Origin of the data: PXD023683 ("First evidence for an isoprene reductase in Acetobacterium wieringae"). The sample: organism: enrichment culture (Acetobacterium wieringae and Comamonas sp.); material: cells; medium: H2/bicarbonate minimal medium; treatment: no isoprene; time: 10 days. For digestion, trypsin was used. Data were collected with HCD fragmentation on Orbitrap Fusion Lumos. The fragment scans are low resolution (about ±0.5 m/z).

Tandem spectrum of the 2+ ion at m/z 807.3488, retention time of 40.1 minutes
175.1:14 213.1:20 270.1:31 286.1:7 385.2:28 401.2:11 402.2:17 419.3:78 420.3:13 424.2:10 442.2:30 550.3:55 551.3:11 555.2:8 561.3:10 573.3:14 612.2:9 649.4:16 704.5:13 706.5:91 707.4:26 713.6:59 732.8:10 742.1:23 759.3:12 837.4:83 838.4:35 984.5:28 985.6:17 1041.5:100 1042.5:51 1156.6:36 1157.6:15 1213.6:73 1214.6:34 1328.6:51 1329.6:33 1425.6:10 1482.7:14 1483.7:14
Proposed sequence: MGPDGDGFMGVMPFR
Confidence: 0.99
Intensity explained: 88%
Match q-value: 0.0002
Measured neutral mass: 1612.683 Da
Order not fixed by the main ion series: P13-F14
Ion assignments: 175.1 y1; 286.1 b3; 401.2 b4; 402.2 y3-NH3; 419.3 y3; 420.3 y3 M+1; 550.3 y4; 551.3 y4 M+1; 555.2 b6-H2O; 573.3 b6; 612.2 b7-H2O; 649.4 y5; 704.5 y13-H2O(2+); 706.5 y6; 707.4 y6 M+1; 713.6 y13(2+); 742.1 y14(2+); 759.3 b8-H2O; 837.4 y7; 838.4 y7 M+1; 984.5 y8; 985.6 y8 M+1; 1041.5 y9; 1042.5 y9 M+1; 1156.6 y10; 1157.6 y10 M+1; 1213.6 y11; 1214.6 y11 M+1; 1328.6 y12; 1329.6 y12 M+1; 1425.6 y13; 1482.7 y14; 1483.7 y14 M+1